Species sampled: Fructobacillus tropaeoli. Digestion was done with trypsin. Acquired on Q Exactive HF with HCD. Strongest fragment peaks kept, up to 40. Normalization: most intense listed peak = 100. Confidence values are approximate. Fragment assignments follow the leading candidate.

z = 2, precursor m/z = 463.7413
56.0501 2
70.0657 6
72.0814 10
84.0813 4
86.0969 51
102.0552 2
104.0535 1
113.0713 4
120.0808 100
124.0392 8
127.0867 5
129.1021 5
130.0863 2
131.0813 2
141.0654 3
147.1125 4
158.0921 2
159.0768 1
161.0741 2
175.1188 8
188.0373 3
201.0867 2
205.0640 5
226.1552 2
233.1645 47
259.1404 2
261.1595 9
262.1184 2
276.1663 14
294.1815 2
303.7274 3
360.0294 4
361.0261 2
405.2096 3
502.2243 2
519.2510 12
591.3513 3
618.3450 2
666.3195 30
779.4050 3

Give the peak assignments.
120.08 -> imm F | 86.10 -> imm L/I | 233.16 -> a2 | 666.32 -> y5 | 276.17 -> y2 | 519.25 -> y4 | 261.16 -> b2 | 175.12 -> y1 | 779.41 -> y6 | 405.21 -> y3 | 158.09 -> y1-NH3 | 262.12 -> int(FN) | 102.06 -> imm E | 502.22 -> y4-NH3 | 259.14 -> y2-NH3

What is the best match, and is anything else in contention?
FLFNETR
Confidence in the match: 0.99